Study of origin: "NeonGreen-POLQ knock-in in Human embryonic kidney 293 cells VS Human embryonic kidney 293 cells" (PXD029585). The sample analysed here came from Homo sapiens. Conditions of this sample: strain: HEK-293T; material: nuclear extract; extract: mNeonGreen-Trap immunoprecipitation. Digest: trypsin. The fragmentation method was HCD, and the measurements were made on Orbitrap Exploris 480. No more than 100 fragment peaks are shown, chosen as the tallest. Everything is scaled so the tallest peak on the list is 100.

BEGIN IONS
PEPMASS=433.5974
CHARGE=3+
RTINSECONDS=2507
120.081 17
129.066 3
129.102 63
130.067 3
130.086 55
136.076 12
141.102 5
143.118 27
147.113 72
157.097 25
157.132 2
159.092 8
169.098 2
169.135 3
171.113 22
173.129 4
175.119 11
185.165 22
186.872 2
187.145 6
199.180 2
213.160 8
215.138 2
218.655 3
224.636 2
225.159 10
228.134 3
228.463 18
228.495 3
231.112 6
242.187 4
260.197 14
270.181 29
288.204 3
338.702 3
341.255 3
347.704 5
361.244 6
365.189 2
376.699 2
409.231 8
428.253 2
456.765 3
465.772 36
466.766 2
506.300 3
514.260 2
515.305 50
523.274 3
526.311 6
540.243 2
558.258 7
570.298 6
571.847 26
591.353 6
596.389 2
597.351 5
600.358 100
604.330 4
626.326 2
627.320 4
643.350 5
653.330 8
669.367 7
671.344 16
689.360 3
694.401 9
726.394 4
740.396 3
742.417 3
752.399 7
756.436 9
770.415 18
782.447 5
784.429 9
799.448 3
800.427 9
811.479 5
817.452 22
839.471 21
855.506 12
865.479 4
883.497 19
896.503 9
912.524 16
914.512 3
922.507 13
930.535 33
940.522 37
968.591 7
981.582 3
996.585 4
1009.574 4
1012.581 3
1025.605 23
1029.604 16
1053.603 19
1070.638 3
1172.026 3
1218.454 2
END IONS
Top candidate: VGLVIGRGGETIK
Est. probability: 0.99
Lower-ranked matches: nothing close
Molecular formula: C57H103N17O17
Precursor mass error: -1.1 ppm
Explained intensity: 59%
Organism: Homo sapiens
Precursor neutral mass: 1297.770 Da
Order not fixed by the main ion series: G6-R7, G8-E10
Peak assignments: 600.358 y12^2+, 147.113 y1, 129.102 a2, 130.086 y1-NH3, 515.305 y10^2+, 465.772 y9^2+, 930.535 y9, 270.181 b3, 143.118 int(GL-CO), 571.847 y11^2+, 157.097 b2, 171.113 int(GL), 817.452 y8, 185.165 int(LV-CO), 1029.604 y10, 912.524 y9-H2O, 260.197 y2, 800.427 y8-NH3, 409.231 y8^2+, 213.160 int(LV), 361.244 y3, 591.353 y12-H2O^2+, 187.145 int(TI-CO), 604.330 y6, 242.187 a3, 1012.581 y10-NH3, 742.417 y7-H2O, 799.448 y8-H2O, 506.300 y10-H2O^2+, 456.765 y9-H2O^2+, 215.138 int(TI)